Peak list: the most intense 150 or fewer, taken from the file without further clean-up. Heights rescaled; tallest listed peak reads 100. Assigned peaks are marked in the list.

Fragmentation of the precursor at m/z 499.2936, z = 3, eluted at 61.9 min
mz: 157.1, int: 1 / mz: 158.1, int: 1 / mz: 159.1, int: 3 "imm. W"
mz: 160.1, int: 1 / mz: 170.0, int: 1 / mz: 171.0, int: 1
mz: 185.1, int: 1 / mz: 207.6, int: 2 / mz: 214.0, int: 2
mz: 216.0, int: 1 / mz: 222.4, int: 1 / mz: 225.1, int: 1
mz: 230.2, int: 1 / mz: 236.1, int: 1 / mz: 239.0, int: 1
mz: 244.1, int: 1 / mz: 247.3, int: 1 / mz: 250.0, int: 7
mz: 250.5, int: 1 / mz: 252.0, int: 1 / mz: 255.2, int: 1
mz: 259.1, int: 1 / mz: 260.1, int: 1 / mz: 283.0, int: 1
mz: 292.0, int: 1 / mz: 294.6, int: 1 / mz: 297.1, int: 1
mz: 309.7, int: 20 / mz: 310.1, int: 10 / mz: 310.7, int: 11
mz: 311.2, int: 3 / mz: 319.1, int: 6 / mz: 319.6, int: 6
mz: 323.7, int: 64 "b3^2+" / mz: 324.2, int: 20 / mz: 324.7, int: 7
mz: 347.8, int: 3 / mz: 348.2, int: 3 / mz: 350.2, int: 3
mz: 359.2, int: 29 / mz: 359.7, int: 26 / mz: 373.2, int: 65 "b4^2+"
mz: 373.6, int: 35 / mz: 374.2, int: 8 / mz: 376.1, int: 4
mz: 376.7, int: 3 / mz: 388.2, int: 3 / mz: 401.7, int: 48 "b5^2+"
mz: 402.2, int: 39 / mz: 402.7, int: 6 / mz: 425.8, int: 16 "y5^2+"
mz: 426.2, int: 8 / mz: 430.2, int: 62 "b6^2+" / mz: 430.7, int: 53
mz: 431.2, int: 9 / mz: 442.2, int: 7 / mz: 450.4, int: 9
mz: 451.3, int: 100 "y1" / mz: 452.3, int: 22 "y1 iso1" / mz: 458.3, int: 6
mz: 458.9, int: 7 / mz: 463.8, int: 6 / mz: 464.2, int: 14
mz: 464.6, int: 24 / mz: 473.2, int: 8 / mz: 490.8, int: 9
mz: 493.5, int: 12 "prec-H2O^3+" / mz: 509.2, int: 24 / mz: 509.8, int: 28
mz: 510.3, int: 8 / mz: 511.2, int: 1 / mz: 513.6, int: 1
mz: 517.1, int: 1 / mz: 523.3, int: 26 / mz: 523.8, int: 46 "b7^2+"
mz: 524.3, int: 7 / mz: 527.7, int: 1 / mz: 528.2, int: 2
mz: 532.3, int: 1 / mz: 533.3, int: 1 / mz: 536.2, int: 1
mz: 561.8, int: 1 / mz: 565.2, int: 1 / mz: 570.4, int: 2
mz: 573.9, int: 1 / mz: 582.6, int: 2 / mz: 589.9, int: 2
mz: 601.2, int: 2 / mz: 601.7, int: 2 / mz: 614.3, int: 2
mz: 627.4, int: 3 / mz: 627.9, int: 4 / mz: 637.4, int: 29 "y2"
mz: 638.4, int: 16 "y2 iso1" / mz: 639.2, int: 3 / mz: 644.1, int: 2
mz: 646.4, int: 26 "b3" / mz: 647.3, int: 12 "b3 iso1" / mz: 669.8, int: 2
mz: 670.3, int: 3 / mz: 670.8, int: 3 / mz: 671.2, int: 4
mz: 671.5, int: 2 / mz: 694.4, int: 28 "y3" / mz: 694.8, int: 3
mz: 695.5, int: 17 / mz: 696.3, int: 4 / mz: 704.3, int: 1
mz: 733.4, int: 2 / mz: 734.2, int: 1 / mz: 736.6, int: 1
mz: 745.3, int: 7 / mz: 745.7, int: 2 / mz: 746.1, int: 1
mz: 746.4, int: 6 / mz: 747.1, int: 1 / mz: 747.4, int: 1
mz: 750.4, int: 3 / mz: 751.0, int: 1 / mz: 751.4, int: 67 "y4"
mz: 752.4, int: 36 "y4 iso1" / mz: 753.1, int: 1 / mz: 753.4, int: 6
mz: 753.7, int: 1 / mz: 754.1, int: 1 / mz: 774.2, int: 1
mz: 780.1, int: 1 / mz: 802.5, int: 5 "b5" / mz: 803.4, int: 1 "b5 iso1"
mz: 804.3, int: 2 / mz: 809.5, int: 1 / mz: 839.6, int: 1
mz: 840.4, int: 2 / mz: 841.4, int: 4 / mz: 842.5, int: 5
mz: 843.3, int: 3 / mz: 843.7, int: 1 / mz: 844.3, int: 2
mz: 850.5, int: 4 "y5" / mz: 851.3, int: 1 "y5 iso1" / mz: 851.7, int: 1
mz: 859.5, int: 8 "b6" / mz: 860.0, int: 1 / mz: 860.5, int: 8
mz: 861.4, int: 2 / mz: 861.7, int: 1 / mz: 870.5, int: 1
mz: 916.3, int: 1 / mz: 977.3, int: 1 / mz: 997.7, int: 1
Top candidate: [TMTpro]-HGFVGGWK[TMTpro]
Certainty: high
Backbone bonds with an ion: 5 of 7
Protein: ATP synthase subunit a (atpB, A0ABY3X0U3)
Protein positions: 142-149
Protein's organism: Streptomyces formicae
Measured neutral mass: 1494.859 Da
Order not fixed by the main ion series: H1-F3

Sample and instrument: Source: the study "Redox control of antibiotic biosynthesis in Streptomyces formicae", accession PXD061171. The sample material stems from Streptomyces formicae. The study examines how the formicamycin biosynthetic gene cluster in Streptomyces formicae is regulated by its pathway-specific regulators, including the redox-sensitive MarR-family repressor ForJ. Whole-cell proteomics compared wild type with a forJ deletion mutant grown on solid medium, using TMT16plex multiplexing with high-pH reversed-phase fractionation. Experimental condition: material: whole-cell biomass; medium: SFM agar; time: 5 days growth. Cleavage enzyme: trypsin. Mass spectrometer: Orbitrap Eclipse. Fragmentation method: CID. Fragment tolerance: 0.5 m/z.